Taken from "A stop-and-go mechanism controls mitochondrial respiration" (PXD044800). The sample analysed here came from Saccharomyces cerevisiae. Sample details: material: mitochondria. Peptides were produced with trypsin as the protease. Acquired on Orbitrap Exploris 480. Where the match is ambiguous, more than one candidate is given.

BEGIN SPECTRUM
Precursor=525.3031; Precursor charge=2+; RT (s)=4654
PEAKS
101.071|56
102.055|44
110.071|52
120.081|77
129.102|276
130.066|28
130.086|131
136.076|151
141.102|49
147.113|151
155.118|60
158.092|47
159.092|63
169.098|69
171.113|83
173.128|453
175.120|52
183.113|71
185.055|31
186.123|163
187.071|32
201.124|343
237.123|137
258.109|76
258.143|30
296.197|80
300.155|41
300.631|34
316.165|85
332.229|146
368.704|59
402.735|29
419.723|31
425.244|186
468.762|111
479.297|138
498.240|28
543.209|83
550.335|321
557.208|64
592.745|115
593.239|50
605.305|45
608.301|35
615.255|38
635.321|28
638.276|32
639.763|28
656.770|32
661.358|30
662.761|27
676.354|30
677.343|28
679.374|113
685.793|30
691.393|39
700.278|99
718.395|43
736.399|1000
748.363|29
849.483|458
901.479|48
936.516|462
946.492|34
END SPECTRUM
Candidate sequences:
1. LSLGEAFK[Carbamidomethyl]K 0.90
PTMs: carbamidomethylation on K8
Molecular formula: C48H80N12O14
Protein match: Cytochrome b-c1 complex subunit 1, mitochondrial (COR1, P07256)
Position in protein: 401-409
Measured neutral mass: 1048.592 Da
Fragment matches: imm E = 102.055; imm F = 120.081; y1-H2O = 129.102; y1-NH3 = 130.086; y1 = 147.113; internal LG = 171.113; a2 = 173.128; b2-H2O = 183.113; internal GE = 187.071; b2 = 201.124; internal GEA = 258.109; internal SLG = 258.143; b3-H2O = 296.197; internal LGE = 300.155; y2 = 332.229; y6++ = 368.704; y7++ = 425.244; y8++ = 468.762; y3 = 479.297; y4 = 550.335; y5 = 679.374; y6-H2O = 718.395; y6 = 736.399; y7 = 849.483; y8 = 936.516